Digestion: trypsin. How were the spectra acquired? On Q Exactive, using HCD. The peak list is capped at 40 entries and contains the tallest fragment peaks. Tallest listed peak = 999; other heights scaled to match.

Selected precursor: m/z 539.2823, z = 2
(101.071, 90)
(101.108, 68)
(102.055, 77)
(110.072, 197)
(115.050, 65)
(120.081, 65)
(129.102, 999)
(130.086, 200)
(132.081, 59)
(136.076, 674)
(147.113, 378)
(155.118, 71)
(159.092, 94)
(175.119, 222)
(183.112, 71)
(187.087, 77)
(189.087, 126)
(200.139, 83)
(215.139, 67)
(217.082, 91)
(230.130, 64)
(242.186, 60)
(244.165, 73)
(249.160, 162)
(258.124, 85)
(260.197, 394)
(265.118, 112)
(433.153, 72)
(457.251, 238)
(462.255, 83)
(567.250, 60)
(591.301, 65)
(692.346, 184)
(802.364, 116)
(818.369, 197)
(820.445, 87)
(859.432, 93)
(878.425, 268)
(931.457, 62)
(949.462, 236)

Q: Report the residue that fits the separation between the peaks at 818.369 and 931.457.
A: A gap of 113.088 fits leucine or isoleucine (L/I), residue mass 113.084.

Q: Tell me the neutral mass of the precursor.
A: 1076.550 Da, obtained as 2 × (m/z − 1.00728).

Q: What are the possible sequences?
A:
#1 KAWTESDLK: 99%

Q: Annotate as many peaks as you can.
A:
101.108: a(1)
102.055: immonium E
129.102: y(1)-H2O
130.086: y(1)-NH3
147.113: y(1)
159.092: immonium W
183.112: b(2)-NH3
200.139: b(2)
242.186: y(2)-H2O
260.197: y(2)
433.153: internal TESD
462.255: y(4)
591.301: y(5)
692.346: y(6)
818.369: b(7)
878.425: y(7)
931.457: b(8)
949.462: y(8)